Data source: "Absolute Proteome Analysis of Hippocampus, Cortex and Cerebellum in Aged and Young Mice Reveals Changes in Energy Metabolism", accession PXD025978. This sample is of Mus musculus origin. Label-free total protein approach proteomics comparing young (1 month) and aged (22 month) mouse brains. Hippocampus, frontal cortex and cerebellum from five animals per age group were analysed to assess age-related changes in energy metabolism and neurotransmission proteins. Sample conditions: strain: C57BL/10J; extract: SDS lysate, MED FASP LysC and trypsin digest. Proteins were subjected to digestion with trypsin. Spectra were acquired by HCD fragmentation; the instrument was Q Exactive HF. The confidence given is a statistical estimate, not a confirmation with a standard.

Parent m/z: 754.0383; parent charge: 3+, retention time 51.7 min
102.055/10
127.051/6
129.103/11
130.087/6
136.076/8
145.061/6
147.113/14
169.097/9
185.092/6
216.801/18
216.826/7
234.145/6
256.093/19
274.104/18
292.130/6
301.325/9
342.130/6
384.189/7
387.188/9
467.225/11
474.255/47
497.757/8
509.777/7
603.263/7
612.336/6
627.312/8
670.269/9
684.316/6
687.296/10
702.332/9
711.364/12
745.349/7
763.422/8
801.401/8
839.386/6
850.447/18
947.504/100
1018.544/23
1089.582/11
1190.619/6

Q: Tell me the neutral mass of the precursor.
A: 2259.093 Da, i.e. (m/z − 1.00728) × 3.

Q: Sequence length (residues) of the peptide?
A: 23 residues in total.

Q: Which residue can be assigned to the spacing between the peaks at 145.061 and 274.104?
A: Measured gap 129.043 versus residue mass 129.043: a match to glutamate (E).

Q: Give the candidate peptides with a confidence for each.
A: GSELGNEPASQTAAPSTTSEVVK - very high, 99%

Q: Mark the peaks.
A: y1+ (147.113) | y7+ (763.422) | y8+ (850.447) | y9+ (947.504) | y9++ (474.255) | y10+ (1018.544) | y10++ (509.777) | y11+ (1089.582) | y12+ (1190.619) | b2+ (145.061) | b3+ (274.104) | b4+ (387.188) | b7+ (687.296) | y1-H2O+ (129.103) | y1-NH3+ (130.087) | b2-H2O+ (127.051) | b3-H2O+ (256.093) | b7-NH3+ (670.269) | PA internal (169.097) | PS internal (185.092) | PASQ internal (384.189) | PSTTSE internal (603.263) | immonium E (102.055)

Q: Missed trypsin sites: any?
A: Zero.